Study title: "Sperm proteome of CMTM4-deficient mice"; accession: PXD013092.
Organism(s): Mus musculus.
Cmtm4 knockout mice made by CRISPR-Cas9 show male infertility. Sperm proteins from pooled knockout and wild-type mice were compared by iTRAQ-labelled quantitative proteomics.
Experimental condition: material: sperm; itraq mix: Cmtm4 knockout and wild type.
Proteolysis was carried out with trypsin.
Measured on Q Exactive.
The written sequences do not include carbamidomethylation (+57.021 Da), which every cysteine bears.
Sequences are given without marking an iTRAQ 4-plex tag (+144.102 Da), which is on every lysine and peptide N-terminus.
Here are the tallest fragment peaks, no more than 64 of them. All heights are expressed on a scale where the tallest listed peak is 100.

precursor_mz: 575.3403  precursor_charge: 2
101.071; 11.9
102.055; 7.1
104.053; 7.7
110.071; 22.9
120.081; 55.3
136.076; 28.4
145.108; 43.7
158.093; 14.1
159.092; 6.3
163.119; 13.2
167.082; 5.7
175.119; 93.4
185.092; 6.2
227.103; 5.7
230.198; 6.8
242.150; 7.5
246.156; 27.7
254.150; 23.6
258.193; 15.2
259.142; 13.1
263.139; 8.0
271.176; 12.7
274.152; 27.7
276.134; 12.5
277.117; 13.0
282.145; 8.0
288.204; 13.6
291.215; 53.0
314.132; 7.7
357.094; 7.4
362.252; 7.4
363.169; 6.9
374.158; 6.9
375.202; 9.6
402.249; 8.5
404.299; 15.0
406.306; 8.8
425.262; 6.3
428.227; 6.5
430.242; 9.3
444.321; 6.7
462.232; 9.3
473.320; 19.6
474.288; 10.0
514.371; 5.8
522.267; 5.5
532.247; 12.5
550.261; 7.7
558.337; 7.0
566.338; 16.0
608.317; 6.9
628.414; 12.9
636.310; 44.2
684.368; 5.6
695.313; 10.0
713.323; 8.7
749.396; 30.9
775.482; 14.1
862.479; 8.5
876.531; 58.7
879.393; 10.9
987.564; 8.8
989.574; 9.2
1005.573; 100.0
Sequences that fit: {"ETFNLLLR": "99%"}
Precursor error: -1.3 ppm; Share of listed intensity explained: 47%; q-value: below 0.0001; Protein match: Dehydrogenase/reductase SDR family member 13 (Dhrs13, Q5SS80); Precursor neutral mass: 1148.666 Da; Order not shown by the fragments: none
Fragment assignments:
101.071; 11.9 ?
102.055; 7.1 imm E
104.053; 7.7 ?
110.071; 22.9 ?
120.081; 55.3 imm F
136.076; 28.4 ?
145.108; 43.7 intact tag
158.093; 14.1 y1-NH3
159.092; 6.3 ?
163.119; 13.2 ?
167.082; 5.7 ?
175.119; 93.4 y1
185.092; 6.2 ?
227.103; 5.7 ?
230.198; 6.8 ?
242.150; 7.5 ?
246.156; 27.7 a1
254.150; 23.6 ?
258.193; 15.2 ?
259.142; 13.1 ?
263.139; 8.0 ?
271.176; 12.7 y2-NH3
274.152; 27.7 b1
276.134; 12.5 ?
277.117; 13.0 ?
282.145; 8.0 ?
288.204; 13.6 y2
291.215; 53.0 ?
314.132; 7.7 ?
357.094; 7.4 ?
362.252; 7.4 ?
363.169; 6.9 TFN internal
374.158; 6.9 ?
375.202; 9.6 b2
402.249; 8.5 ?
404.299; 15.0 ?
406.306; 8.8 ?
425.262; 6.3 ?
428.227; 6.5 ?
430.242; 9.3 ?
444.321; 6.7 ?
462.232; 9.3 ?
473.320; 19.6 ?
474.288; 10.0 ?
514.371; 5.8 y4
522.267; 5.5 b3
532.247; 12.5 ?
550.261; 7.7 ?
558.337; 7.0 ?
566.338; 16.0 parent-H2O²⁺
608.317; 6.9 a4
628.414; 12.9 y5
636.310; 44.2 b4
684.368; 5.6 ?
695.313; 10.0 ?
713.323; 8.7 ?
749.396; 30.9 b5
775.482; 14.1 y6
862.479; 8.5 b6
876.531; 58.7 y7
879.393; 10.9 ?
987.564; 8.8 ?
989.574; 9.2 ?
1005.573; 100.0 ?